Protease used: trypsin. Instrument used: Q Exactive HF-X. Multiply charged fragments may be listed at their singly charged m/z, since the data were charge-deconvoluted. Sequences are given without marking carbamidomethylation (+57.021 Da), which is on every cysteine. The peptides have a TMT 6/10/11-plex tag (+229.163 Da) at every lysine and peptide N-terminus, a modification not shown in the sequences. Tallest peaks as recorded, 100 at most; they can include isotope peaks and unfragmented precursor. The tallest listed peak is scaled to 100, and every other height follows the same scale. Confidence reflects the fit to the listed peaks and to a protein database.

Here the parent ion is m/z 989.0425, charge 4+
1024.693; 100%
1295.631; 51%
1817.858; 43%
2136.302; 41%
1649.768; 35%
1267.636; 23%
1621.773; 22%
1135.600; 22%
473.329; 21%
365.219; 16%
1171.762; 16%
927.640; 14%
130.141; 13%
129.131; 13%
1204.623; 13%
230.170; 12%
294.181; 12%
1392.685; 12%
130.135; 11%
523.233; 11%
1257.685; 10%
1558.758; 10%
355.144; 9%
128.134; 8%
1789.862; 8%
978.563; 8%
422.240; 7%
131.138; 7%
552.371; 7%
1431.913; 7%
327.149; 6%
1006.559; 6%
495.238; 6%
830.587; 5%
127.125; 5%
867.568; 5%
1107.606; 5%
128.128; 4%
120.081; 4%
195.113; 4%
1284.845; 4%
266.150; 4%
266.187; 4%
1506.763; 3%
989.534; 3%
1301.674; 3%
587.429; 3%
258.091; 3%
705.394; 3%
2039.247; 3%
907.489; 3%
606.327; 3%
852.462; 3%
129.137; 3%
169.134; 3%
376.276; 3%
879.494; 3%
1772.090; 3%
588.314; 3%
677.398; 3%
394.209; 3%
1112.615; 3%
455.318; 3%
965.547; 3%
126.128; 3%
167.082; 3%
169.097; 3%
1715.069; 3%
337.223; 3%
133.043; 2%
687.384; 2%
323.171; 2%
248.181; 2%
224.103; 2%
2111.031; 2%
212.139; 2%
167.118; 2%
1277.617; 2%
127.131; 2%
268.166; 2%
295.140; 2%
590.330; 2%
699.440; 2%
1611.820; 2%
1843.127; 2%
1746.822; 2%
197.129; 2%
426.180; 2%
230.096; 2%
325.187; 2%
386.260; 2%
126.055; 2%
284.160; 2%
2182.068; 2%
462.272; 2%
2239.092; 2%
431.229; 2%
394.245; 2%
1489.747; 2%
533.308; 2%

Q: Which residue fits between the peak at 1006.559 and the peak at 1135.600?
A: The distance between the peaks is 129.041, which fits the residue mass of glutamate (E), 129.043.

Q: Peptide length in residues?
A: Number of residues: 27.

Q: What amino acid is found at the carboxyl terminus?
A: Lysine, i.e. K.

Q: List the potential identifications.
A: KCCVECPPCPAPPVAGPSVFLFPPKPK
Reliability: 0.99

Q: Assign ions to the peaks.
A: 120.081 is imm F | 126.128 is reporter | 127.125 is reporter | 127.131 is reporter | 128.128 is reporter | 128.134 is reporter | 129.131 is reporter | 129.137 is reporter | 130.135 is reporter | 130.141 is reporter | 131.138 is reporter | 133.043 is imm C(cam) | 167.118 is internal PP-CO | 169.097 is internal PA | 169.134 is internal PV-CO | 195.113 is internal PP | 197.129 is internal PV | 230.096 is internal CP-CO | 230.170 is tag ion | 258.091 is internal CP | 266.150 is internal PAP | 268.166 is internal PVA | 284.160 is internal PSV | 294.181 is internal PPV | 325.187 is internal PVAG | 355.144 is internal CPP | 365.219 is internal APPV | 376.276 is y1+ | 422.240 is internal PPVAG | 426.180 is internal PCPA | 431.229 is internal PSVF | 455.318 is y2-H2O+ | 462.272 is internal PAPPV | 473.329 is y2+ | 523.233 is internal PPCPA | 533.308 is internal PAPPVA | 552.371 is internal PPK | 587.429 is b1+ | 699.440 is internal FPPK | 830.587 is y3+ | 879.494 is a3+ | 907.489 is b3+ | 927.640 is y4+ | 978.563 is a4+ | 1006.559 is b4+ | 1024.693 is y5+ | 1107.606 is a5+ | 1135.600 is b5+ | 1171.762 is y6+ | 1267.636 is a6+ | 1277.617 is b6-H2O+ | 1284.845 is y7+ | 1295.631 is b6+ | 1392.685 is b7+ | 1431.913 is y8+ | 1489.747 is b8+ | 1621.773 is a9+ | 1649.768 is b9+ | 1715.069 is y11+ | 1746.822 is b10+ | 1772.090 is y12+ | 1789.862 is a11+ | 1817.858 is b11+ | 1843.127 is y13+ | 2039.247 is y15+ | 2111.031 is b14+ | 2136.302 is y16+ | 2182.068 is b15+ | 2239.092 is b16+